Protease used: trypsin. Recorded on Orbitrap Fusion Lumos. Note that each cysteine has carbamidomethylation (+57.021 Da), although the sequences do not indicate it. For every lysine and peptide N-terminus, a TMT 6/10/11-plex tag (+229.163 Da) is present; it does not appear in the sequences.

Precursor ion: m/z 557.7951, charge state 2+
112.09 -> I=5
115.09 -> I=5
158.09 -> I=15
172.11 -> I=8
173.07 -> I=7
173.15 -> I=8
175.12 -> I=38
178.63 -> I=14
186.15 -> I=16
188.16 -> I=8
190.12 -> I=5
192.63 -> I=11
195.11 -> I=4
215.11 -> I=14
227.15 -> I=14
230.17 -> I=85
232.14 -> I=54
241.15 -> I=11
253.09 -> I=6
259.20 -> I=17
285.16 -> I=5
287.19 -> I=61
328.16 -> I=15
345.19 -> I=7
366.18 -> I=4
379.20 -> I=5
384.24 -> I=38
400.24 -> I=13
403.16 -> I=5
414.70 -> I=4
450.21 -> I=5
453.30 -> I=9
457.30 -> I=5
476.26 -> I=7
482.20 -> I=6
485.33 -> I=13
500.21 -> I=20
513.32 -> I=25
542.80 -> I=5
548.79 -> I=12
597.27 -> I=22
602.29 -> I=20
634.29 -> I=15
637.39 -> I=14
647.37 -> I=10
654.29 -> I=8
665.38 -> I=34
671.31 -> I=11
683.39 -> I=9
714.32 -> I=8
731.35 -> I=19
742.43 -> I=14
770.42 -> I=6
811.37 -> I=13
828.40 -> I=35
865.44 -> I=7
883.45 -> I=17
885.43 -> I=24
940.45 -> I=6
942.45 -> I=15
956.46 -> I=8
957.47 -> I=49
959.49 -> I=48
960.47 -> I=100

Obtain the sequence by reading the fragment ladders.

The uncharged mass of the precursor at m/z 557.7951 (2+) is 1113.576 Da.

From the C-terminus, the y series, with water plus one proton (19.018) as its origin:
y1 175.12: +156.10 = R
y2 232.14: +57.02 = G
y? 450.21: +218.07 = possibly A + M(+15.99), or M + S
y? 634.29: +184.08 = possibly P + S
y? 731.35: +97.06 = P
y? 828.40: +97.05 = P
End of the y ladder to MH+: 286.18 = G with the terminal +229.16

b fragments, read from the N-terminus, starting with one proton (1.007):
b1 287.19: +286.18 = G with the terminal +229.16
b2 384.24: +97.05 = P
b? 665.38: +281.14 = residues left unassigned
b? 883.45: +218.07 = possibly A + M(+15.99), or M + S
Subtracting water and the last b ion from MH+: 213.12 = possibly G + R, or N + V

From these steps alone: GPP<gap 184.08><gap 218.07>GR.

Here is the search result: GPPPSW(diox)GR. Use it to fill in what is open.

Gap 184.08 -> PS (184.085)
Gap 218.07 -> W(diox) (218.069)
Calculated mass 1113.577 Da; observed 1113.576 Da.

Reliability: probable, 90%
Fragment matches: immonium R-NH3 (112.09) | y1-NH3+ (158.09) | y1+ (175.12) | y2-NH3+ (215.11) | cleaved tag (230.17) | y2+ (232.14) | a1+ (259.20) | b1+ (287.19) | y6++ (366.18) | PPPS internal (379.20) | b2+ (384.24) | PSW(diox) internal (403.16) | y7++ (414.70) | y3+ (450.21) | a3+ (453.30) | PPSW(diox) internal (500.21) | precursor-H2O++ (548.79) | PPPSW(diox) internal (597.27) | y5+ (634.29) | a5+ (637.39) | b5-H2O+ (647.37) | PPPSW(diox)G internal (654.29) | b5+ (665.38) | y6-NH3+ (714.32) | y6+ (731.35) | y7-NH3+ (811.37) | y7+ (828.40) | b6-H2O+ (865.44) | b6+ (883.45)